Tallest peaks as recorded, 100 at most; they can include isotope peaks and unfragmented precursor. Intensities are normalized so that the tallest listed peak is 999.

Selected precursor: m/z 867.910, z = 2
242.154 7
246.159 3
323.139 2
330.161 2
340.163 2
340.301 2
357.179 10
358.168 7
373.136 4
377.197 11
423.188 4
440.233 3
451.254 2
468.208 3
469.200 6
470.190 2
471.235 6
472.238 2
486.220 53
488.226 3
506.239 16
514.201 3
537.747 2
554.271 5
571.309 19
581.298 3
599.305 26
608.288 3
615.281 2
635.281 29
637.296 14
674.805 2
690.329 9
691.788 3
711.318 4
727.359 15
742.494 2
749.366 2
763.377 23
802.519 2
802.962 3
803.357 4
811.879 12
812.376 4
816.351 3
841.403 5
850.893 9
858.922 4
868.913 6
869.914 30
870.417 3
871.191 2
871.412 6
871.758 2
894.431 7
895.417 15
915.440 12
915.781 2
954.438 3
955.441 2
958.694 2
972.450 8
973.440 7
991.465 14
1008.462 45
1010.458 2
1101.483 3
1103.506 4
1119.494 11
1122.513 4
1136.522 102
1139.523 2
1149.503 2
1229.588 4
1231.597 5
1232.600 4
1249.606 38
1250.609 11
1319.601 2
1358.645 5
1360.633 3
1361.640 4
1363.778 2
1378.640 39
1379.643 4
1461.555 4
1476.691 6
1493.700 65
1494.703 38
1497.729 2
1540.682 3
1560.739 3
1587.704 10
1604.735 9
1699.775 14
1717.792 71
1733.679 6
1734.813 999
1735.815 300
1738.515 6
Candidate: LQDEIQNMKEEMAR 99%
Calculated mass: 1733.8077 Da
Backbone bonds with an ion: 10 of 13
Source protein: Vimentin (VIM, P08670)
Organism: Homo sapiens
Order taken from the database: L1-D3, A13-R14
Fragment annotation:
246.159  y2
377.197  y3
506.239  y4
635.281  y5
763.377  y6
1008.462  y8
1136.522  y9
1249.606  y10
1378.640  y11
357.179  b3
486.220  b4
599.305  b5
727.359  b6
841.403  b7
972.450  b8
1229.588  b10
488.226  y4-H2O
1119.494  y9-NH3
1231.597  y10-H2O
1360.633  y11-H2O
468.208  b4-H2O
581.298  b5-H2O
954.438  b8-H2O
571.309  a5
1734.813  p
373.136  internal QDE
955.441  b8-H2O iso1
1232.600  y10-H2O iso1
1250.609  y10 iso1
1361.640  y11-H2O iso1
1379.643  y11 iso1
1735.815  p iso1

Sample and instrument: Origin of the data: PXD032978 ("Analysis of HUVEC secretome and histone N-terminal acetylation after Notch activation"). Organism(s): Homo sapiens. The study asks how stimulation of Notch signalling changes the secretome and histone N-terminal acetylation of human umbilical vein endothelial cells. Cells were lentivirally transduced with a Notch intracellular domain overexpression construct or an empty-vector control. Conditioned medium (n=6) and histone-enriched fractions (n=2, analytical triplicates) were analysed by shotgun proteomics. Sample details: strain: HUVEC; method: timsTOF Pro DDA-PASEF positive mode, C18 nanoLC. For digestion, trypsin was used.